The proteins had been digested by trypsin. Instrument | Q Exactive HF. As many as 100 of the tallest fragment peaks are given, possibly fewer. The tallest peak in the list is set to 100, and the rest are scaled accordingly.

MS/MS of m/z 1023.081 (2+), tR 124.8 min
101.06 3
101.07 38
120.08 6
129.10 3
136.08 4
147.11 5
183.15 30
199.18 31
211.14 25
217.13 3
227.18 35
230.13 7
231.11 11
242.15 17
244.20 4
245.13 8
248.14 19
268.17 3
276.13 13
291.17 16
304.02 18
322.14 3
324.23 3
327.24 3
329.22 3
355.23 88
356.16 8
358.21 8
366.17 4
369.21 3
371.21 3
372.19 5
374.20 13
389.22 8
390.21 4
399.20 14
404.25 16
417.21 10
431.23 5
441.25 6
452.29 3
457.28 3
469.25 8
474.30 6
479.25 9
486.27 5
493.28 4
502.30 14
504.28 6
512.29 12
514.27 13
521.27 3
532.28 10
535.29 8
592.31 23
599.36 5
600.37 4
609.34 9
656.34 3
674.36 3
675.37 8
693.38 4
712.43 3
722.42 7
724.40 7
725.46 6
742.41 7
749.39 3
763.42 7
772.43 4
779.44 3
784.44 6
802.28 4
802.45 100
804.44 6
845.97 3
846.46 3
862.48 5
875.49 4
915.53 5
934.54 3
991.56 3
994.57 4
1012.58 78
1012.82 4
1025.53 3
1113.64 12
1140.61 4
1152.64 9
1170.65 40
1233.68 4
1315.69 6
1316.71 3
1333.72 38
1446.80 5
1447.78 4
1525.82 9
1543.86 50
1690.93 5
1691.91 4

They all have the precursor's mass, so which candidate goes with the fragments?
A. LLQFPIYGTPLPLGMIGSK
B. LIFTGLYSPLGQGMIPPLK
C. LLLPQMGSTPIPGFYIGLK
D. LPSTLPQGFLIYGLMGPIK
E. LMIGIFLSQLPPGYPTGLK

Answer: A
Ion types: b and y; matched: 22 for A, 2 for B, 3 for C, 3 for D and 5 for E.

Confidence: 0.99
Annotated peaks:
147.11 → y1
291.17 → y3
404.25 → y4
535.29 → y5
592.31 → y6
802.45 → y8
915.53 → y9
1012.58 → y10
1113.64 → y11
1170.65 → y12
1333.72 → y13
1446.80 → y14
1543.86 → y15
772.43 → y15(2+)
1690.93 → y16
845.97 → y16(2+)
227.18 → b2
355.23 → b3
502.30 → b4
599.36 → b5
712.43 → b6
875.49 → b7
129.10 → y1-18
784.44 → y8-18
994.57 → y10-18
1152.64 → y12-18
1315.69 → y13-18
1525.82 → y15-18
763.42 → y15-18(2+)
199.18 → a2
327.24 → a3
474.30 → a4
183.15 → int(PI-28)
211.14 → int(PI)
217.13 → int(FP-28)
242.15 → int(LQ)
245.13 → int(FP)
248.14 → int(QF-28)
268.17 → int(PLG)
276.13 → int(QF)
322.14 → int(YGT)
324.23 → int(LPL)
358.21 → int(FPI)
369.21 → int(GTPL)
374.20 → int(PIY)
389.22 → int(LQF)
399.20 → int(PLGM)
431.23 → int(PIYG)
486.27 → int(LQFP)
512.29 → int(PLGMI)
521.27 → int(FPIY)
532.28 → int(PIYGT)
609.34 → int(PLPLGM)
101.07 → imm Q
120.08 → imm F
136.08 → imm Y